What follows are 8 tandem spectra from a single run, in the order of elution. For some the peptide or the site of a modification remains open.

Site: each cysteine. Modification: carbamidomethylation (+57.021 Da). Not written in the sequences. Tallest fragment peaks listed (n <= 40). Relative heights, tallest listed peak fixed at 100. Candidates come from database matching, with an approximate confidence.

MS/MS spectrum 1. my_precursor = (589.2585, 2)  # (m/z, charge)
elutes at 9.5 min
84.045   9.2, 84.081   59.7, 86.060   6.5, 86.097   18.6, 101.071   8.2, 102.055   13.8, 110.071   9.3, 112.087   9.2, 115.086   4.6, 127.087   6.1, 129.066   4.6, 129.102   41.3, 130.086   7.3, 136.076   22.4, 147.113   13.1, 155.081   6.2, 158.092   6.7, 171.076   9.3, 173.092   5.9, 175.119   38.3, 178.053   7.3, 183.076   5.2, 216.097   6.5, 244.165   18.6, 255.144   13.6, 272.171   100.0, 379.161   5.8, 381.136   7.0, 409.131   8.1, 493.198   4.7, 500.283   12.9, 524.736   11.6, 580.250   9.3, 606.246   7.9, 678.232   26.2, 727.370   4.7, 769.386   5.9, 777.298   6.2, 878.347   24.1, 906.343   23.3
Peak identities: 175.12 y1, 272.17 y2, 500.28 y4, 769.39 y7, 524.74 y10(2+), 409.13 b4, 678.23 b7, 777.30 b8, 906.34 b9, 158.09 y1-NH3, 255.14 y2-NH3, 183.08 b2-H2O, 102.06 a1, 173.09 a2, 381.14 a4, 878.35 a9, 580.25 precursor-H2O(2+), 101.07 int AG-CO, 127.09 int PG-CO, 129.07 int AG, 155.08 int PG, 84.05 Imm-E-H2O, 112.09 Imm-R-NH3
Peptide candidates:
  EAGEPGDVEPR plus a sodium ion in place of a proton (+21.982 Da), site not determined (90%)

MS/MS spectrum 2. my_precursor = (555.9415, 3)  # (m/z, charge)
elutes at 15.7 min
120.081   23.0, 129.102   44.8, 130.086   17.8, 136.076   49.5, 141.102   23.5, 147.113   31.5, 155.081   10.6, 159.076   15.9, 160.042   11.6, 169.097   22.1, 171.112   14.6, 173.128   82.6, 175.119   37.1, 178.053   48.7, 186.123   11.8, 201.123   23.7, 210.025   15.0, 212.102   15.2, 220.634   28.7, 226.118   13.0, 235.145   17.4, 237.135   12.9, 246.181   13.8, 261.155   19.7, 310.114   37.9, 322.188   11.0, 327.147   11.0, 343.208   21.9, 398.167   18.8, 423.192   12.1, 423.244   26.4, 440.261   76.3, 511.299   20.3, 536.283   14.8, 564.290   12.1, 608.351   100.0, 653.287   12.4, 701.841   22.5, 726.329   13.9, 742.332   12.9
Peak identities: 175.12 y1, 343.21 y3, 440.26 y4, 220.63 y4(2+), 511.30 y5, 608.35 y6, 742.33 b8, 653.29 b7-H2O, 171.11 a2, 398.17 int PGN[Deamidated]Q
Peptide candidates:
  TPGN[Deamidated]QATAASGTPAPPAR (60%)
  TPGNQ[Deamidated]ATAASGTPAPPAR (20%)
These differ only in where the modification sits.

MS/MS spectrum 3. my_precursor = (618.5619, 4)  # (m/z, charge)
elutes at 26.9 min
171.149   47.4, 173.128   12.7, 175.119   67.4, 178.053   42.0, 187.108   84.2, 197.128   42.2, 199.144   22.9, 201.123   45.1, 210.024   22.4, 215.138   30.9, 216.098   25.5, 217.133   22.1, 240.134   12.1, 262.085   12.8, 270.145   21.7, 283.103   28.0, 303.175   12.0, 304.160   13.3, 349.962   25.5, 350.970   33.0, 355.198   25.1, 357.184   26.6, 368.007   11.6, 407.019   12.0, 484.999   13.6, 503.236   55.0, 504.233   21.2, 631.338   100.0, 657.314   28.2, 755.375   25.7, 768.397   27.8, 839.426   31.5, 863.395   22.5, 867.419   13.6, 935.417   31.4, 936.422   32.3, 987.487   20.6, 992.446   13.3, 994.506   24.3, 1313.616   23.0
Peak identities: 631.34 y6, 768.40 y7, 839.43 y8, 1313.62 y12, 657.31 y12(2+), 755.38 y14(2+), 187.11 b2, 355.20 b4-H2O, 270.15 int PAT
Peptide candidates:
  SVVSVTSSSQPVTCNVAHPATNTK (90%)

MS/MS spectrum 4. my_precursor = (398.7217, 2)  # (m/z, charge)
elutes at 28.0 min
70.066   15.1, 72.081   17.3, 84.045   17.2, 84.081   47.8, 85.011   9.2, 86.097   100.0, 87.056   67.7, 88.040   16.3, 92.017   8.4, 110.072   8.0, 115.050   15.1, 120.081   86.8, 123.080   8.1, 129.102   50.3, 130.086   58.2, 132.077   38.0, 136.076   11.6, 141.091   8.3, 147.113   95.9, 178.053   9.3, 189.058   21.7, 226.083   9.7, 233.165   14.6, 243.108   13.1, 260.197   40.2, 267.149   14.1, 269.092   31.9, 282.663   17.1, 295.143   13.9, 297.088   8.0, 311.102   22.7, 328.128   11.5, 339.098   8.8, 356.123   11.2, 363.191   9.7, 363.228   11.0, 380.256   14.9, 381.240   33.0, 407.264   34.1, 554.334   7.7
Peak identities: 147.11 y1, 260.20 y2, 407.26 y3, 554.33 y4, 243.11 b3, 129.10 y1-H2O, 130.09 y1-NH3, 226.08 b3-NH3, 87.06 int GG-CO, 115.05 int GG, 267.15 int FF-CO, 295.14 int FF, 84.05 Imm-Q-NH3, 84.08 Imm-K-NH3, 86.10 Imm-L/I, 120.08 Imm-F
Peptide candidates:
  QGGFFIK (95%)

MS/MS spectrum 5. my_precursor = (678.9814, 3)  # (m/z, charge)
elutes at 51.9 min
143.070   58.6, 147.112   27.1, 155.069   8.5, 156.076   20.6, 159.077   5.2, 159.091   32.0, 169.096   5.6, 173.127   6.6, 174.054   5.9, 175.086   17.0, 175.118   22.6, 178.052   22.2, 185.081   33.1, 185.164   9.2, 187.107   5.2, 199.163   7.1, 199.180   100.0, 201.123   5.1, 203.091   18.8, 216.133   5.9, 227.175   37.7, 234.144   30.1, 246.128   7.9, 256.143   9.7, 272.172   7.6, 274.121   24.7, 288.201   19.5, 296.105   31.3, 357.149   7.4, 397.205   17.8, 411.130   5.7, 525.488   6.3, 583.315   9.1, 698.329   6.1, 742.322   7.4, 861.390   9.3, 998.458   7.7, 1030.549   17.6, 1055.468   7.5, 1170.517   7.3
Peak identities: 147.11 y1, 234.14 y2, 397.21 y3, 583.32 y5, 698.33 y6, 861.39 y7, 998.46 y8, 1055.47 y9, 1170.52 y10, 227.18 b2, 216.13 y2-H2O, 199.18 a2, 411.13 int CYS
Peptide candidates:
  IILCYSNN[Deamidated]GHYDSVYSK at M+1 (85%)
  IILCYSN[Deamidated]NGHYDSVYSK at M+1 (5%)

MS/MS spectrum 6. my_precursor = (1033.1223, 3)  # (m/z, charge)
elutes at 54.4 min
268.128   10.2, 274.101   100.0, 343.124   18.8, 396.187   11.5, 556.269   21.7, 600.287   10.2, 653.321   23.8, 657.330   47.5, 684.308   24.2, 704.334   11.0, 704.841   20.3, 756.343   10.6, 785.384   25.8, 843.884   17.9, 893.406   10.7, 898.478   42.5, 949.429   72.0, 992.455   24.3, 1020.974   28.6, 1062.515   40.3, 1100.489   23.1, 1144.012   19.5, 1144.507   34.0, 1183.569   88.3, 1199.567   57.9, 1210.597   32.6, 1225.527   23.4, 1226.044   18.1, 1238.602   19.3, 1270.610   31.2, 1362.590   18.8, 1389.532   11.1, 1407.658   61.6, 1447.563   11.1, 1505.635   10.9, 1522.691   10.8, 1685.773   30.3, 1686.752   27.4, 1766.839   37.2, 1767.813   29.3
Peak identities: 684.31 y5, 949.43 y8, 1062.52 y9, 1199.57 y10, 600.29 y10(2+), 1270.61 y11, 1407.66 y12, 704.33 y12(2+), 1522.69 y13, 1685.77 y14, 1100.49 y19(2+), 1144.01 y20(2+), 1225.53 y21(2+), 274.10 b3, 1766.84 y15-H2O, 1767.81 y15-NH3, 704.84 y12(2+) isotope, 1144.51 y20(2+) isotope
Peptide candidates:
  SDAVSWYSCGPTVYDHAHLGHACSYVR at M+2 (90%)

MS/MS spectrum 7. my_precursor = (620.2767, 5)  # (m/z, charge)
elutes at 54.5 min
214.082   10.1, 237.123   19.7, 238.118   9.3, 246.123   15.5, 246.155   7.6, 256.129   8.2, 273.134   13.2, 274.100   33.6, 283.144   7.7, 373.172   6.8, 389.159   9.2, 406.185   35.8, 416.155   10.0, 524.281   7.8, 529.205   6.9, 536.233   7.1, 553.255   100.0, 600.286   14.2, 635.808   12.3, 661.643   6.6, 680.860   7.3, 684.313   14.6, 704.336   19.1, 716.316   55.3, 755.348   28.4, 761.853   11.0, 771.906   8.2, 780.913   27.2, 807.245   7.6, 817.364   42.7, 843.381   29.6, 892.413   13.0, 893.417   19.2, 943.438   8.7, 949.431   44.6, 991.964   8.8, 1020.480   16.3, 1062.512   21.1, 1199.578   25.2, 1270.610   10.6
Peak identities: 524.28 y4, 684.31 y5, 755.35 y6, 892.41 y7, 949.43 y8, 1062.51 y9, 1199.58 y10, 600.29 y10(2+), 1270.61 y11, 635.81 y11(2+), 704.34 y12(2+), 761.85 y13(2+), 843.38 y14(2+), 943.44 y16(2+), 991.96 y17(2+), 661.64 y17(3+), 1020.48 y18(2+), 817.36 y21(3+), 274.10 b3, 373.17 b4, 716.32 b19(3+), 238.12 int GPT-H2O, 256.13 int GPT, 416.16 int YDH, 893.42 y7 isotope
Peptide candidates:
  SDAVSWYSCGPTVYDHAHLGHACSYVR at M+2 (99%)

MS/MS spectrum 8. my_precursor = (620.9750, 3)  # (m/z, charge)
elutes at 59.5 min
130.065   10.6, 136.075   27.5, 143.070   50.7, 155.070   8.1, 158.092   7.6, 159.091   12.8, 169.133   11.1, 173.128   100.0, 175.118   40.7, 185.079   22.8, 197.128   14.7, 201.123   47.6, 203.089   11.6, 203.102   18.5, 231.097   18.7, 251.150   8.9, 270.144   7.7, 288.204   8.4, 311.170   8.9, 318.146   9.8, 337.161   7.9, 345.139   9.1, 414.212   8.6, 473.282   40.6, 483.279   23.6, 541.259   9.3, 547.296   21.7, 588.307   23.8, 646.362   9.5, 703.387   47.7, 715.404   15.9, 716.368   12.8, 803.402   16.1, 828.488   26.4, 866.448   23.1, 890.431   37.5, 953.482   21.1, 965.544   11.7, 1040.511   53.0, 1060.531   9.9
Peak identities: 175.12 y1, 288.20 y2, 473.28 y4, 588.31 y5, 716.37 y6, 803.40 y7, 890.43 y8, 1060.53 y10, 231.10 b2, 345.14 b3, 541.26 b5, 158.09 y1-NH3, 953.48 b9-H2O, 1040.51 b10-H2O, 203.10 a2, 311.17 int NPV, 318.15 int IM[Oxidation]G
Peptide candidates:
  TENPVIM[Oxidation]GLSSQN[Deamidated]GQLR (95%)

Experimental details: The sample was taken from Mus musculus. Experimental condition: extract: DDX6 immunoprecipitation. Digested with trypsin. The fragmentation method was HCD, and the measurements were made on Q Exactive HF.